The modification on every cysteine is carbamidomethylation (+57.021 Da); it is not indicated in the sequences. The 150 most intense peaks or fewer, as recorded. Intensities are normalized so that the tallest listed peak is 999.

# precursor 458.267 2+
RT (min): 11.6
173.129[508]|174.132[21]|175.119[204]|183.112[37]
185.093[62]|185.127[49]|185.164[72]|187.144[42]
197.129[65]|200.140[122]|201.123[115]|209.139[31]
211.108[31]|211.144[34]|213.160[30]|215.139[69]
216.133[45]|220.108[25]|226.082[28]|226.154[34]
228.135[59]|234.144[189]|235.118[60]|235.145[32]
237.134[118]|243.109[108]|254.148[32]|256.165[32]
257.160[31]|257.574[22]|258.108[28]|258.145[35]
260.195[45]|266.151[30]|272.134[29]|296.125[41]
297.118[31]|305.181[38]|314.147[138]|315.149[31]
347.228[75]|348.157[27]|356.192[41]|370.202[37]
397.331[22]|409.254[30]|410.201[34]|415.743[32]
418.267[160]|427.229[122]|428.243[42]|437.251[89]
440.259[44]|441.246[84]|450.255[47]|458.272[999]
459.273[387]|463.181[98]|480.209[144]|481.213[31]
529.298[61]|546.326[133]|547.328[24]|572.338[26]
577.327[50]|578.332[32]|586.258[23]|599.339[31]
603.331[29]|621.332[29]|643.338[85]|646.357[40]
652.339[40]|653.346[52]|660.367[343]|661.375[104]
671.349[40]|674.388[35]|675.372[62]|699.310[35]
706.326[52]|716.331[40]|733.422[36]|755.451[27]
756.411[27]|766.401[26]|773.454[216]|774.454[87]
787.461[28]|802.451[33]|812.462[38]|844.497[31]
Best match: AALNQALSK, probability 0.99
Mods: none | Monoisotopic mass: 914.5185 Da | From protein: IQ domain-containing protein N (IQCN, A0A8U0S9D6) | Location: 1082-1090 | Precursor neutral mass: 914.519 Da
Fragment ions:
y4-17^2: 201.12
y2-18: 216.13
y2: 234.14
y2 isotope: 235.15
b3: 256.17
NQA internal: 314.15
NQA internal isotope: 315.15
y3: 347.23
LNQ internal: 356.19
y4: 418.27
ALNQ internal: 427.23
y5-17: 529.30
y5: 546.33
y5 isotope: 547.33
y6-17: 643.34
y6: 660.37
y6 isotope: 661.38
y7: 773.45
y7 isotope: 774.45
y8: 844.50

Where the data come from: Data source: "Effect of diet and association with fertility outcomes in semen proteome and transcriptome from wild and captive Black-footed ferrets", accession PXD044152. organism=Mustela nigripes. Enzyme used for proteolysis: trypsin.